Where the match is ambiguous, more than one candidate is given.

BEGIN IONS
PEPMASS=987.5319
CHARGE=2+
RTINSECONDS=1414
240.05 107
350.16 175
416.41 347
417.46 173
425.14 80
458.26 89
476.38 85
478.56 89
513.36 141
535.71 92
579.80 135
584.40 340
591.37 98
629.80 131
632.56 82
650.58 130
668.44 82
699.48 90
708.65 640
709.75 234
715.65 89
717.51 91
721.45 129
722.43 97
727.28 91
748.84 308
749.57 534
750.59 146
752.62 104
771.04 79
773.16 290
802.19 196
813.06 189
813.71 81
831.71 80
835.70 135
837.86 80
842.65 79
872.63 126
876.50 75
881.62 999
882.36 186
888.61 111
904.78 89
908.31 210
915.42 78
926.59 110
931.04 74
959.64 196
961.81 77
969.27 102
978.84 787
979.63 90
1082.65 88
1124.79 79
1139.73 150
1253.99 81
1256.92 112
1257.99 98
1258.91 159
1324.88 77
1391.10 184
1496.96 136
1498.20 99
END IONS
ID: LVHGATAANGPGGTADAPLRK (prob. 99%)
Mods: none
Share of listed intensity explained: 45%
Bonds covered: 12 of 20
Protein match: Leucine--tRNA ligase (leuS, A0A2N9AUK5)
Residues: 701-721
Precursor neutral mass: 1973.049 Da
Residues the ladder does not order: G4-A5, T6-A7, P11-A15, L19-K21
Annotation:
b3 350.16
y3 416.41
b5 478.56
y4 513.36
y5 584.40
b7-H2O 632.56
b7 650.58
y6 699.48
b8 721.45
y16²⁺ 748.84
y7-H2O 752.62
b18-H2O²⁺ 771.04
y18²⁺ 813.06
b9 835.70
y19²⁺ 881.62
y20²⁺ 931.04
a11 961.81
prec-H2O²⁺ 978.84
y11 1082.65
y12 1139.73
y13 1253.99
y14 1324.88
y16 1496.96

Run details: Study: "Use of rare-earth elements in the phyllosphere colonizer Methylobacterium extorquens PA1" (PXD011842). Sample from Methylorubrum extorquens PA1. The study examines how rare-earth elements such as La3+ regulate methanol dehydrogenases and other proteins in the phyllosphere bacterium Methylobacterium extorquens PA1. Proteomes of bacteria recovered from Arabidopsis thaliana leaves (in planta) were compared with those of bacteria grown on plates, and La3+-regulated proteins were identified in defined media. Conditions of this sample: strain: PA1; material: bacterial cells. The enzyme used for digestion was trypsin. The instrument was Orbitrap Fusion, and the fragmentation method was HCD. Fragment masses are of low resolution, good to about 0.5 m/z.